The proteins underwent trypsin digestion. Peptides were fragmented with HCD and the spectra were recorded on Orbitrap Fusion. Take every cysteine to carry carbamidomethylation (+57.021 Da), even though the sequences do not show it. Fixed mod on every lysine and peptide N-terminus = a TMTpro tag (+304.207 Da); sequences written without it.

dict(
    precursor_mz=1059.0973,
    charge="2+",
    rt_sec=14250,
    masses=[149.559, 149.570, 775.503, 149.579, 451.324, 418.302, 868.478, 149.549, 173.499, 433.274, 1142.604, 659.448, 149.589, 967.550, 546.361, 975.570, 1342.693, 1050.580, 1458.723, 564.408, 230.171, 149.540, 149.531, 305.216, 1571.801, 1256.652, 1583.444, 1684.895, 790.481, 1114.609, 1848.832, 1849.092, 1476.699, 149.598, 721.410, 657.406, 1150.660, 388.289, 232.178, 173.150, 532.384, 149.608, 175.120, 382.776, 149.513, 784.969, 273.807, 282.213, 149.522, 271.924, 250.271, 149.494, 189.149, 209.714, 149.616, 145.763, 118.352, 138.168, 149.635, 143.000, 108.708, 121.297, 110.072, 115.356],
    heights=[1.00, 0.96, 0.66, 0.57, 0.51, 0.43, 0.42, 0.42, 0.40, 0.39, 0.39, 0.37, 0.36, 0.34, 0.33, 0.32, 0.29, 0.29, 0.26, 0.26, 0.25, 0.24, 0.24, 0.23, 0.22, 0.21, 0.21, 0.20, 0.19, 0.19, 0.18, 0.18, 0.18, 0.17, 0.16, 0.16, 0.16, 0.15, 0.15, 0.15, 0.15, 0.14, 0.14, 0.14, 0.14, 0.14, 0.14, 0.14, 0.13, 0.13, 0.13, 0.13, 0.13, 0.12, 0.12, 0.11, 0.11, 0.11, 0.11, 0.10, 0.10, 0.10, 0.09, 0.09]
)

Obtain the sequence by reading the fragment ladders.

The precursor's neutral mass is 2116.180 Da, given m/z 1059.0973 and charge 2+.

Reading from the C-terminal end, the y series starts at water plus a proton (19.018):
y1 451.324: +432.306 = K(+304.21)
y2 564.408: +113.084 = L/I
y4 775.503: +211.095 = a gap that fits N + P (order open)
y? 1150.660: +375.157 = unidentified residues
From the last y ion to the whole peptide (MH+): 966.53 = unidentified residues

b series, N-terminal residue first, counted from a proton (1.007):
b1 418.302: +417.295 = L/I with the terminal +304.21
b? 721.410: +303.108 = unidentified residues
b? 868.478: +147.068 = F
b? 967.550: +99.072 = V
b? 1114.609: +147.059 = F
b? 1342.693: +228.084 = a gap that fits M + P, or N + N (order open)

So far the sequence reads L{303.108}FVF{228.084}{211.095}LK, with masses in place of the unread parts. L = Leu or Ile.

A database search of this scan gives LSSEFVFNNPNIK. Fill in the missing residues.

The gap of 303.108 is SSE, calculated 303.107.
The gap of 228.084 is NN, calculated 228.086.
The gap of 211.095 is PN, calculated 211.096.
Its calculated mass is 2116.181 Da, and the precursor gives 2116.180.

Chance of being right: 0.99
Peak labels:
- y1, 451.324
- y2, 564.408
- y4, 775.503
- y7, 1150.660
- b1, 418.302
- b4, 721.410
- b5, 868.478
- b6, 967.550
- b7, 1114.609
- b9, 1342.693
- precursor-NH3++, 1050.580
- cleaved tag, 305.216